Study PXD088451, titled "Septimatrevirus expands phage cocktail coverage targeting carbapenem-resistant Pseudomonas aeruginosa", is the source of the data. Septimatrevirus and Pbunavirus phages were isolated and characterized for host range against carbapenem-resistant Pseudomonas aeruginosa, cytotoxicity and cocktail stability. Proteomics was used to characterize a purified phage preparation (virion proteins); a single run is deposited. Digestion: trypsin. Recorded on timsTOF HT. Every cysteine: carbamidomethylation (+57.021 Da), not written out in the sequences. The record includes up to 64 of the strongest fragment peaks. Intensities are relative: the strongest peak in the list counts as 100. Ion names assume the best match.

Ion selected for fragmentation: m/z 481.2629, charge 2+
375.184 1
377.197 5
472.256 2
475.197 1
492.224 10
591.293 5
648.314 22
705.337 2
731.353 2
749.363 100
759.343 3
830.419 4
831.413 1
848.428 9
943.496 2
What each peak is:
mz,ion
377.197,y3
492.224,y4
591.293,y5
648.314,y6
749.363,y7
375.184,y7²⁺
848.428,y8
475.197,y4-NH3
731.353,y7-H2O
830.419,y8-H2O
831.413,y8-NH3
472.256,precursor-H2O²⁺
Peptide call: LVTGVDAMR
Est. probability: 99%
PTMs: none; Calculated mass: 960.5063 Da; Cleavages seen: 6 of 8; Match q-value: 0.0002; Measured neutral mass: 960.511 Da; Order not fixed by the main ion series: A7-R9